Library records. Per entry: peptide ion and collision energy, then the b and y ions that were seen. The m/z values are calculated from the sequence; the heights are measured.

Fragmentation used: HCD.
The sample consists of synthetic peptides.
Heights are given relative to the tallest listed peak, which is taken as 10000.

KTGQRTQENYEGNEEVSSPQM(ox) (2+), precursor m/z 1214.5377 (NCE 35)
166.053, 200 [y(1)]
294.112, 800 [y(2)]
391.165, 10000 [y(3)]
478.197, 1899 [y(4)]
565.229, 400 [y(5)]
571.331, 200 [b(5)]
664.297, 200 [y(6)]
753.850, 100 [b(13)++]
800.437, 200 [b(7)]
818.372, 300 [b(14)++]
882.893, 600 [b(15)++]
929.480, 300 [b(8)]
932.427, 600 [b(16)++]
975.943, 200 [b(17)++]
1019.459, 300 [b(18)++]
1043.523, 300 [b(9)]
1132.015, 200 [b(20)++]
1150.490, 100 [y(20)++]
1335.629, 400 [b(11)]

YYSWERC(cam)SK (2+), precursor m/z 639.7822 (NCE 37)
147.113, 800 [y(1)]
234.145, 400 [y(2)]
327.134, 1300 [b(2)]
394.175, 700 [y(3)]
414.166, 400 [b(3)]
433.203, 700 [y(6)++]
476.719, 1700 [y(7)++]
550.277, 1500 [y(4)]
558.251, 1100 [y(8)++]
679.319, 1899 [y(5)]
865.398, 2500 [y(6)]
885.389, 200 [b(6)]
952.431, 10000 [y(7)]
1115.494, 2100 [y(8)]
1132.452, 100 [b(8)]

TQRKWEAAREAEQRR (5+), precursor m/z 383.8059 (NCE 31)
175.119, 3999 [y(1)]
230.143, 10000 [y(3)++]
294.664, 200 [y(4)++]
315.506, 200 [y(7)+++]
330.183, 2300 [y(5)++]
339.185, 500 [y(8)+++]
350.698, 600 [b(5)++]
362.864, 4900 [y(9)+++]
376.540, 100 [b(9)+++]
394.704, 1801 [y(6)++]
405.878, 6602 [y(10)+++]
415.219, 300 [b(6)++]
419.555, 300 [b(10)+++]
443.234, 500 [b(11)+++]
450.738, 900 [b(7)++]
467.904, 3101 [y(11)+++]
486.257, 500 [b(8)++]
508.273, 300 [y(8)++]
510.603, 700 [y(12)+++]
543.792, 400 [y(9)++]
564.307, 100 [b(9)++]
608.313, 500 [y(10)++]
664.347, 300 [b(11)++]

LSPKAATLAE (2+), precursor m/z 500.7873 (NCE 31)
148.060, 10000 [y(1)]
201.123, 4500 [b(2)]
219.098, 6499 [y(2)]
400.729, 5200 [y(8)++]
568.345, 400 [b(6)]
669.393, 2500 [b(7)]
703.398, 500 [y(7)]
782.477, 3301 [b(8)]
800.451, 5200 [y(8)]
853.514, 1300 [b(9)]
887.483, 800 [y(9)]

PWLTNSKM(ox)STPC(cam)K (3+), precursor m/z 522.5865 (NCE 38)
147.113, 1899 [y(1)]
284.139, 6201 [b(2)]
307.143, 3000 [y(2)]
397.223, 1200 [b(3)]
404.196, 10000 [y(3)]
434.207, 200 [y(7)++]
477.723, 500 [y(8)++]
498.271, 400 [b(4)]
505.244, 1300 [y(4)]
534.744, 700 [y(9)++]
585.268, 1300 [y(10)++]
592.276, 2000 [y(5)]
612.314, 100 [b(5)]
641.810, 800 [y(11)++]
699.346, 200 [b(6)]
734.850, 300 [y(12)++]
739.311, 1801 [y(6)]
827.441, 400 [b(7)]
867.406, 400 [y(7)]
954.438, 500 [y(8)]
1068.481, 500 [y(9)]
1169.529, 700 [y(10)]

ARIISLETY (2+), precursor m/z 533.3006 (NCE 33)
182.081, 5898 [y(1)]
228.146, 400 [b(2)]
283.129, 4199 [y(2)]
341.230, 200 [b(3)]
442.764, 300 [b(8)++]
454.314, 1200 [b(4)]
541.346, 1801 [b(5)]
654.430, 3701 [b(6)]
783.472, 10000 [b(7)]
884.520, 2600 [b(8)]

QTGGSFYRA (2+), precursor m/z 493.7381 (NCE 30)
230.114, 1600 [b(2)]
246.156, 1801 [y(2)]
278.648, 400 [y(4)++]
287.135, 100 [b(3)]
322.164, 600 [y(5)++]
344.156, 100 [b(4)]
409.219, 5601 [y(3)]
429.709, 300 [y(8)++]
449.214, 2300 [b(8)++]
556.288, 5400 [y(4)]
643.320, 3101 [y(5)]
700.341, 2400 [y(6)]
757.363, 10000 [y(7)]
858.410, 1899 [y(8)]

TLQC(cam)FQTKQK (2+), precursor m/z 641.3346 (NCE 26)
147.113, 1899 [y(1)]
215.139, 3601 [b(2)]
275.171, 1400 [y(2)]
343.198, 1700 [b(3)]
403.266, 600 [y(3)]
504.314, 2100 [y(4)]
534.269, 10000 [y(8)++]
590.811, 2900 [y(9)++]
778.355, 400 [b(6)]
779.441, 2700 [y(6)]
939.472, 6699 [y(7)]
1007.498, 500 [b(8)]
1067.530, 5898 [y(8)]
1135.556, 600 [b(9)]

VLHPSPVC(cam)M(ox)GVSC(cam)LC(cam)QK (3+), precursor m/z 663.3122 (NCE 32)
147.113, 900 [y(1)]
275.171, 800 [y(2)]
316.182, 400 [b(6)++]
350.219, 3799 [b(3)]
398.178, 300 [y(6)++]
435.202, 2700 [y(3)]
445.731, 800 [b(8)++]
519.249, 300 [b(9)++]
534.303, 1500 [b(5)]
547.760, 1000 [b(10)++]
548.286, 2400 [y(4)]
629.756, 400 [y(10)++]
708.317, 2000 [y(5)]
730.425, 3799 [b(7)]
795.349, 10000 [y(6)]
890.455, 2300 [b(8)]
894.417, 1200 [y(7)]
951.439, 2700 [y(8)]
1037.491, 400 [b(9)]
1094.512, 2000 [b(10)]
1098.474, 500 [y(9)]

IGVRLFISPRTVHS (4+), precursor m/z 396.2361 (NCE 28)
106.050, 300 [y(1)]
171.113, 100 [b(2)]
243.109, 300 [y(2)]
348.693, 100 [y(6)++]
392.209, 100 [y(7)++]
426.282, 100 [b(4)]
448.751, 100 [y(8)++]
471.277, 600 [y(12)+++]
490.284, 10000 [y(13)+++]
686.435, 200 [b(6)]
696.379, 200 [y(6)]
783.411, 100 [y(7)]

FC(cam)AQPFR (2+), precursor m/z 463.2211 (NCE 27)
175.119, 500 [y(1)]
308.106, 2900 [b(2)]
379.143, 700 [b(3)]
389.687, 1100 [y(6)++]
419.240, 3799 [y(3)]
507.202, 200 [b(4)]
547.299, 1700 [y(4)]
618.336, 10000 [y(5)]
778.366, 2300 [y(6)]

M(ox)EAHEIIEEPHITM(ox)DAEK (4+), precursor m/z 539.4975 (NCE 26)
147.113, 1000 [y(1)]
243.094, 300 [b(4)++]
277.085, 300 [b(2)]
307.616, 1000 [b(5)++]
347.193, 1000 [y(3)]
364.158, 800 [b(6)++]
412.197, 500 [y(7)++]
420.700, 400 [b(7)++]
444.868, 400 [b(11)+++]
462.219, 300 [y(4)]
476.894, 500 [y(12)+++]
480.726, 700 [y(8)++]
485.221, 400 [b(8)++]
529.253, 10000 [y(9)++]
549.742, 300 [b(9)++]
565.257, 300 [b(14)+++]
593.774, 900 [y(10)++]
603.289, 700 [y(15)+++]
614.224, 1000 [b(5)]
626.968, 3000 [y(16)+++]
658.295, 6602 [y(11)++]
669.982, 2200 [y(17)+++]
710.303, 1700 [y(6)]
714.837, 6001 [y(12)++]
727.308, 1899 [b(6)]
771.379, 1600 [y(13)++]
823.387, 1300 [y(7)]
835.901, 600 [y(14)++]
840.392, 800 [b(7)]
904.895, 600 [b(15)++]
969.435, 400 [b(8)]
1057.498, 400 [y(9)]